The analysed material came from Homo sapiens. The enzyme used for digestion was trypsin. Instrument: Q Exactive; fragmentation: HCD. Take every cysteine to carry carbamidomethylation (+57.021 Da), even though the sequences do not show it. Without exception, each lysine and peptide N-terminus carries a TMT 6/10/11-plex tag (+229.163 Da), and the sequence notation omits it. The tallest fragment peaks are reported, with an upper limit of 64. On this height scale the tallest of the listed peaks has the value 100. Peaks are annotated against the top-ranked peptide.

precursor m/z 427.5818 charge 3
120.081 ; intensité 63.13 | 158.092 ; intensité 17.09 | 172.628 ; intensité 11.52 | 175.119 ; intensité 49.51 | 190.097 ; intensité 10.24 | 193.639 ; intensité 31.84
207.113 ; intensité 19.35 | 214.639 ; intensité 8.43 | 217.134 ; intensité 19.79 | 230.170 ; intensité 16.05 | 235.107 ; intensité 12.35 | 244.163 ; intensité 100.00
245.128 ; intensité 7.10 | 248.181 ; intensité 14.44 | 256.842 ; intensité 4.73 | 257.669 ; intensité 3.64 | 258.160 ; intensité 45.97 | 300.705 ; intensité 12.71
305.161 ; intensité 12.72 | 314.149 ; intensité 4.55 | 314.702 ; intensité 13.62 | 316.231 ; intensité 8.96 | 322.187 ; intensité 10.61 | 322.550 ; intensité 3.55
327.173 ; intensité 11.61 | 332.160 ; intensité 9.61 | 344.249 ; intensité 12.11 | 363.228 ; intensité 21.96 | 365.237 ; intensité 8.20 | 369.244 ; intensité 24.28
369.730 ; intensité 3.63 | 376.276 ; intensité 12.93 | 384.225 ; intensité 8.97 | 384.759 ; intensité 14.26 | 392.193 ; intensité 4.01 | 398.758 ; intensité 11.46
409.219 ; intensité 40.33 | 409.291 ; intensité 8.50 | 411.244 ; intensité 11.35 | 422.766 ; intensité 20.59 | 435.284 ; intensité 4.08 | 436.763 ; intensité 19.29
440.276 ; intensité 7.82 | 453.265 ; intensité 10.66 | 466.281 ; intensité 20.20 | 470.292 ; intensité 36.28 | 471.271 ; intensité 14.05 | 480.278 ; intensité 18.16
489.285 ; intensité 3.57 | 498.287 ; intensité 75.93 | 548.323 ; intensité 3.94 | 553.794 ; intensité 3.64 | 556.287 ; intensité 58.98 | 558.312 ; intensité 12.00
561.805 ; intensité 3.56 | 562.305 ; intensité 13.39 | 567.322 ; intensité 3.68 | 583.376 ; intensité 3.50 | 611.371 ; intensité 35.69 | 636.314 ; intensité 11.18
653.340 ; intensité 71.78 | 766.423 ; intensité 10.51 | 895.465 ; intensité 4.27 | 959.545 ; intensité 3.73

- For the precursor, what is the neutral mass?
  Mass (neutral) 1279.724 Da, computed as (m/z − 1.00728) × 3.

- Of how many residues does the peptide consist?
  It has 8 residues.

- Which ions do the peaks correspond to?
  y1 at 175.119, y2 at 322.187, y3 at 409.219, y4 at 556.287, y5 at 653.340, y5 2+ at 327.173, y6 at 766.423, y7 at 895.465, b1 2+ at 193.639, b2 2+ at 258.160, b3 2+ at 314.702, b4 2+ at 363.228, b5 2+ at 436.763, b6 at 959.545, b6 2+ at 480.278, y1-NH3 at 158.092, y2-NH3 at 305.161, y3-NH3 at 392.193, y5-NH3 at 636.314, b2-NH3 at 498.287, b3-NH3 at 611.371, b6-H2O 2+ at 471.271, internal FS-CO at 207.113, internal PF-CO at 217.134, internal FS at 235.107, internal PF at 245.128, internal PFS-H2O at 314.149, internal PFS at 332.160, immonium F at 120.081, whole tag at 230.170

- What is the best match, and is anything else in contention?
  RELPFSFR (almost certain)

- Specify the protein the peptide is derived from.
  Gasdermin-B (GSDMB, Q8TAX9), residues 140 to 147.